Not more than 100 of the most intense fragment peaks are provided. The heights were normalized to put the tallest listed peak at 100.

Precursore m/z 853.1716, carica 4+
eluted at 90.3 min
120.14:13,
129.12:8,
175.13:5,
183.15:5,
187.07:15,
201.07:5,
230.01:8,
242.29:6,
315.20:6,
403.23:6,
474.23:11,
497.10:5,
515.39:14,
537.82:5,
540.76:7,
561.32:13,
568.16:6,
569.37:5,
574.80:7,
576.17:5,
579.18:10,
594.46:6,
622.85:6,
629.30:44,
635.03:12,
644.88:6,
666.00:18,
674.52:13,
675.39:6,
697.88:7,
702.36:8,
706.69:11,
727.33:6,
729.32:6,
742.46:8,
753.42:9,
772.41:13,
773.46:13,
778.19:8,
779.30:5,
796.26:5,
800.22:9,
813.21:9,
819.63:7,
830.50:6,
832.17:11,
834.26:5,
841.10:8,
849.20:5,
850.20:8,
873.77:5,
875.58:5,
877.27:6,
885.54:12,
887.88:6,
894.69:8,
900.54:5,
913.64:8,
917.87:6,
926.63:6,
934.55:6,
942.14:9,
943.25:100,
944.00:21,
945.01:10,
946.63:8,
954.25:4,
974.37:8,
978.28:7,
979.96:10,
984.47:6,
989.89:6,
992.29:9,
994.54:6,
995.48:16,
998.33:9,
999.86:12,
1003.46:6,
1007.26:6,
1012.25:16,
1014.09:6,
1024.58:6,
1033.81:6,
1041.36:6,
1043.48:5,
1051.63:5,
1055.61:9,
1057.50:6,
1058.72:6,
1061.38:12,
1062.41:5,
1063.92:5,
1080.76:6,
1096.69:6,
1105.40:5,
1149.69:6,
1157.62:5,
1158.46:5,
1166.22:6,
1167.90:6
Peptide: [Carbamyl]-WFNEQKGFGFIQPEDGSKDVFVHISAVER
Estimated probability: 75%
Alternatives: none of these - 25%
Labelled peaks: 943.25 y17^2 | 629.30 y17^3 | 1012.25 y27^3 | 515.39 y14^3 | 561.32 y5 | 674.52 y6 | 120.14 F immonium | 772.41 y14^2 | 885.54 y16-H2O^2 | 474.23 y4 | 579.18 y10^2 | 894.69 y16^2 | 230.01 b1 | 1007.26 y18^2 | 1057.50 y9 | 675.39 y6 M+1 | 403.23 y3 | 175.13 y1

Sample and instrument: The sample was obtained from Methylorubrum extorquens PA1. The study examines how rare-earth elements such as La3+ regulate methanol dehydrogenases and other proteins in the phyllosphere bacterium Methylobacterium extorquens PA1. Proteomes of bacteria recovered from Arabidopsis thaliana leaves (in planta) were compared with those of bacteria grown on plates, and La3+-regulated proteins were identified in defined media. Experimental condition: strain: PA1; material: bacterial cells. Enzyme used for proteolysis: trypsin. Spectra from Orbitrap Fusion, fragmentation method HCD. Fragment masses are of low resolution, good to about 0.5 m/z.